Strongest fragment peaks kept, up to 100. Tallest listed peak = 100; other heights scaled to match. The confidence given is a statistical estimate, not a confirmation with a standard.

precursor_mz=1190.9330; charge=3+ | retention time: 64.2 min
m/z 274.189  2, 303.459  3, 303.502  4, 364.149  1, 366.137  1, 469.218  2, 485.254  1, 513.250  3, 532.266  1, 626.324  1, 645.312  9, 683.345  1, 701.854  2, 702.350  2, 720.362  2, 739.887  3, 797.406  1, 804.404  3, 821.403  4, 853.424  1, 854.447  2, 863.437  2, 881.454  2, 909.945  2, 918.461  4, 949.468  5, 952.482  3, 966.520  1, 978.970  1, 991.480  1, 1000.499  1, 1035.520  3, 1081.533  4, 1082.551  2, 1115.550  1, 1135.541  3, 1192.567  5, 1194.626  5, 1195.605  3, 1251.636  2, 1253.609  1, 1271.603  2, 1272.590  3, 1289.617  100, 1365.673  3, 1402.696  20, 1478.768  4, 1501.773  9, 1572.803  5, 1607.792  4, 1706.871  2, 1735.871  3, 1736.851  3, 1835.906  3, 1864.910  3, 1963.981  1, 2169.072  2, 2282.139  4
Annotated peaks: 274.19: y(2) +VR, 532.27: y(4) +EE, 720.36: y(6) +ST, 821.40: y(7) +T, 949.47: y(8) +Q, 1135.54: y(9) +W, 1192.57: y(10) +G, 1289.62: y(11) +P, 645.31: y(11)^2+, 1402.70: y(12) +L, 701.85: y(12)^2+, 1501.77: y(13) +V, 1572.80: y(14) +A, 1735.87: y(15) +Y, 1864.91: y(16) +E, 1963.98: y(17) +V, 513.25: b(4), 881.45: b(8), 952.48: b(9) +A, 1081.53: b(10) +E, 1194.63: b(11) +L, 1251.64: b(12) +G, 626.32: b(12)^2+, 1365.67: b(13) +N, 683.35: b(13)^2+, 1478.77: b(14) +I, 739.89: b(14)^2+, 1607.79: b(15) +E, 804.40: b(15)^2+, 1706.87: b(16) +V, 1835.91: b(17) +E, 918.46: b(17)^2+, 1035.52: b(19)^2+ +YA, 2169.07: b(20) +V, 2282.14: b(21) +L, 702.35: y(6)-H2O, 1271.60: y(11)-H2O, 1272.59: y(11)-NH3, 863.44: b(8)-H2O, 909.95: b(17)-NH3^2+, 991.48: b(18)-NH3^2+, 485.25: a(4), 364.15: int EYA, 469.22: int PGWQ
Shortlist:
#1 LDHFPGTIAELGNIEVEYAVLPGWQTSTEEVR (prob. 99%)
Mods: none
Chemical formula: C161H244N40O52
Precursor mass error: +2.6 ppm
Matched intensity: 90%
Backbone bonds with an ion: 22 of 31
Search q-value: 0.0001
Measured neutral mass: 3569.777 Da

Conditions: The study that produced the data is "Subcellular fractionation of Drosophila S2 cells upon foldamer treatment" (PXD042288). The origin of the sample is Drosophila melanogaster. Recorded for this sample: material: cultured cells; medium: Schneider's Drosophila medium; time: 48 h. Peptides were generated by digestion with trypsin. Instrument used: Q Exactive HF. Fragmentation used: HCD.